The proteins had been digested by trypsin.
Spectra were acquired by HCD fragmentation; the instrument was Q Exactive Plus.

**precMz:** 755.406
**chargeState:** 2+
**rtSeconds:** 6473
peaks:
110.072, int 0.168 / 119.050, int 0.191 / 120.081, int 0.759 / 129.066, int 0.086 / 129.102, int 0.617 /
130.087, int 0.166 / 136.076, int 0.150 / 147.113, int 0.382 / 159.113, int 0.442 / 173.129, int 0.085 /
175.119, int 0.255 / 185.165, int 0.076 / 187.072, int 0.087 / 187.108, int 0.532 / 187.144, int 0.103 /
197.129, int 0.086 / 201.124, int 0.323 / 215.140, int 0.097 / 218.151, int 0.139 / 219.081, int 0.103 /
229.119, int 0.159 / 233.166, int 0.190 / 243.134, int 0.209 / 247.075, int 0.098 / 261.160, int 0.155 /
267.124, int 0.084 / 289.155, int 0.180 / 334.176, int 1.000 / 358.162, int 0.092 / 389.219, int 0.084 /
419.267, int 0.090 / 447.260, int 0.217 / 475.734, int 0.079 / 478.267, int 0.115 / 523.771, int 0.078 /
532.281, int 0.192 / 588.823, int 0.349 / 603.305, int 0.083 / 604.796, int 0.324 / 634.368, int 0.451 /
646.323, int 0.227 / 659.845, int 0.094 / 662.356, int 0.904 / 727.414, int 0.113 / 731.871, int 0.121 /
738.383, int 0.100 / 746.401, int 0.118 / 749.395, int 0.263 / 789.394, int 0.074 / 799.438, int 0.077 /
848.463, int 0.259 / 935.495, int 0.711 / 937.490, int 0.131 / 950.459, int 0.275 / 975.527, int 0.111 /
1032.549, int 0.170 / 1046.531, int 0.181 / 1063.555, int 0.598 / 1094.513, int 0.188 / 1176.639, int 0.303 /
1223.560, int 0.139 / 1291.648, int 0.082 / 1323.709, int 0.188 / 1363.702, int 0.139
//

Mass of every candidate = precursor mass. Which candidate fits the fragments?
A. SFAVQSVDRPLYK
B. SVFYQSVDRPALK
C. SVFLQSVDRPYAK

(C)

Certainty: 99%
Fragment assignments:
147.113: y1
218.151: y2
478.267: y4
634.368: y5
749.395: y6
848.463: y7
935.495: y8
1063.555: y9
532.281: y9^2+
1176.639: y10
588.823: y10^2+
1323.709: y11
187.108: b2
334.176: b3
447.260: b4
662.356: b6
1032.549: b9
1363.702: b12
129.102: y1-H2O
130.087: y1-NH3
201.124: y2-NH3
1046.531: y9-NH3
523.771: y9-NH3^2+
159.113: a2
419.267: a4
746.401: precursor-H2O^2+
233.166: int. FL-CO
261.160: int. FL
389.219: int. FLQ
120.081: immonium F
136.076: immonium Y